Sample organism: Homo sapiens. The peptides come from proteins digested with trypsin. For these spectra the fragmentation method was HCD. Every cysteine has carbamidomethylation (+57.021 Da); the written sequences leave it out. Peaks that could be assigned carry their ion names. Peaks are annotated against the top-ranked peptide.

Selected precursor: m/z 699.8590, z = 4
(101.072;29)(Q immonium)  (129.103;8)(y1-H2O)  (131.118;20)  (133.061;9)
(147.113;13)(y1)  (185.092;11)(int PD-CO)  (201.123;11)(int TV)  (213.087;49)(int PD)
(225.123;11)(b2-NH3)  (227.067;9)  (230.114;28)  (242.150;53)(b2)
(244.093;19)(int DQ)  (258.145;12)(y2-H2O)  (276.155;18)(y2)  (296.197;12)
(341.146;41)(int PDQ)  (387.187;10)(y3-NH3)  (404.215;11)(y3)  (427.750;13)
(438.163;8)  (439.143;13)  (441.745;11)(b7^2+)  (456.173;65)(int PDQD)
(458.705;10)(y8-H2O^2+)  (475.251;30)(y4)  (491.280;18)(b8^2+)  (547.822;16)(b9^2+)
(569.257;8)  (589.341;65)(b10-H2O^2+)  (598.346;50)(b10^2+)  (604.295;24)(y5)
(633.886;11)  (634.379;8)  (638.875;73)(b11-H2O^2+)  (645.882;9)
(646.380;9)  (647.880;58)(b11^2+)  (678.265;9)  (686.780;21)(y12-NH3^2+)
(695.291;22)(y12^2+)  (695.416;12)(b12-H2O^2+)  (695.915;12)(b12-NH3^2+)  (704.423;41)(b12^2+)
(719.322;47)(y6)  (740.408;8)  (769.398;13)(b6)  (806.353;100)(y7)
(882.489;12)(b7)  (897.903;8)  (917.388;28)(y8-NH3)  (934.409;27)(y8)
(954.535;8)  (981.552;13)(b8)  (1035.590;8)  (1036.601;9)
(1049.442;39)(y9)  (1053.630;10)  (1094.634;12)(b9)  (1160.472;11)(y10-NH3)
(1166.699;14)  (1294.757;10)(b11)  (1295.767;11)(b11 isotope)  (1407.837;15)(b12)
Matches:
- LQFKDHIVLTVLPDQDQSDEAQEK, 99%
Mods: none; Matched intensity: 83%; Backbone bonds with an ion: 17 of 23; From protein: Ribosomal oxygenase 2 (RIOX2, Q8IUF8); Protein positions: 366-389; Species: Homo sapiens; Stretches of unproven order: L1-Q2, F3-H6, P13-Q15